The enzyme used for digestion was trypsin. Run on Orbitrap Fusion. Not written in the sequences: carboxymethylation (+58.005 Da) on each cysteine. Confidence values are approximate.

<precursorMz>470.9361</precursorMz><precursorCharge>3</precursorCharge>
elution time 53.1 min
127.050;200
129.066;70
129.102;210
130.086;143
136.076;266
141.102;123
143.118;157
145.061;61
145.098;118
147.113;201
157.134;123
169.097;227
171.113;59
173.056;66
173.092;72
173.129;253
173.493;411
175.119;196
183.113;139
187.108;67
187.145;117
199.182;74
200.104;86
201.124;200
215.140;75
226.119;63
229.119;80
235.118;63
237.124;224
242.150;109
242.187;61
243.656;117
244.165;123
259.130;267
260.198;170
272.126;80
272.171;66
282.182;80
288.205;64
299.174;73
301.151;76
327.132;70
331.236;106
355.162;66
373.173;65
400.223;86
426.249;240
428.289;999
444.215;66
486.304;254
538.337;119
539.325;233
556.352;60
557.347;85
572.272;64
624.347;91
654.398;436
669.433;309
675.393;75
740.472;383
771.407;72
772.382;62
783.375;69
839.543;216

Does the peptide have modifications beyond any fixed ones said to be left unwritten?
No modifications to list.

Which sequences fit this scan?
GDVTAQVALQPALK (high, 99%)

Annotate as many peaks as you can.
| m/z | ion |
|---|---|
| 129.102 | y1-H2O+ |
| 130.086 | y1-NH3+ |
| 145.061 | a2+ |
| 147.113 | y1+ |
| 173.056 | b2+ |
| 242.187 | y2-H2O+ |
| 260.198 | y2+ |
| 272.126 | b3+ |
| 282.182 | int. PAL |
| 299.174 | int. AQV |
| 301.151 | int. TAQ |
| 331.236 | y3+ |
| 355.162 | b4-H2O+ |
| 373.173 | b4+ |
| 400.223 | int. VTAQ |
| 428.289 | y4+ |
| 444.215 | b5+ |
| 539.325 | y5-NH3+ |
| 556.352 | y5+ |
| 572.272 | b6+ |
| 669.433 | y6+ |
| 740.472 | y7+ |
| 839.543 | y8+ |

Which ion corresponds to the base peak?
m/z 428.289, ion y4+, the last 4 residues (PALK), charge 1+.